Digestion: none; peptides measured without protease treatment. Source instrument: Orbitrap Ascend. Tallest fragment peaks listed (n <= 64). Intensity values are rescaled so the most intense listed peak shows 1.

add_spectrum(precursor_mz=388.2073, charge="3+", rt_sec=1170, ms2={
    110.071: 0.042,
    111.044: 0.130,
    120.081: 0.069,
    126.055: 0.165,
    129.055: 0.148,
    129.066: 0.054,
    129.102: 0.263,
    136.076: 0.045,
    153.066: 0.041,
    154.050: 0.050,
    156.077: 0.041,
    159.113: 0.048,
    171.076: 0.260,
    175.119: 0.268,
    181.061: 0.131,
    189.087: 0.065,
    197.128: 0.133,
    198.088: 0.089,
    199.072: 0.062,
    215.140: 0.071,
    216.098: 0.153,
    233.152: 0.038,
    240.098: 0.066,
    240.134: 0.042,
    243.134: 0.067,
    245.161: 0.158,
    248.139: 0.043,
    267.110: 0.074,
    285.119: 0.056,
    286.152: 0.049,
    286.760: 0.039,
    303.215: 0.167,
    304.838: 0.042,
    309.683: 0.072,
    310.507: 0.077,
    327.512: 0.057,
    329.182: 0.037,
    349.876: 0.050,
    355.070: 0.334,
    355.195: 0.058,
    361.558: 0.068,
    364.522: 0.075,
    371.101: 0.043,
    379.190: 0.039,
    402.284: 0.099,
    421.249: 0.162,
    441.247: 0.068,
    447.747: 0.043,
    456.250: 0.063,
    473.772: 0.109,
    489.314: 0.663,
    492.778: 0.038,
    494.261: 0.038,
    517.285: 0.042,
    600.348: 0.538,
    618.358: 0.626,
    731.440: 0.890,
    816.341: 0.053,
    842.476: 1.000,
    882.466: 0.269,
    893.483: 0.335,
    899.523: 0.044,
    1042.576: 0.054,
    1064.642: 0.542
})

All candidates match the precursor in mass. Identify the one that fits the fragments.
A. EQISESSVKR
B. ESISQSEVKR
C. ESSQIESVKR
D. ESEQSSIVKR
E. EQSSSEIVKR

C, ESSQIESVKR.

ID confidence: 0.99
Identified fragments: {"175.119": "y1", "303.215": "y2", "402.284": "y3", "489.314": "y4", "245.161": "y4^2", "618.358": "y5", "309.683": "y5^2", "731.440": "y6", "473.772": "y8^2", "517.285": "y9^2", "600.348": "y5-18", "842.476": "y7-17", "421.249": "y7-18^2", "199.072": "b2-18", "189.087": "a2", "198.088": "internal SQ-18", "215.140": "internal IE-28", "216.098": "internal SQ", "243.134": "internal IE", "329.182": "internal SQI"}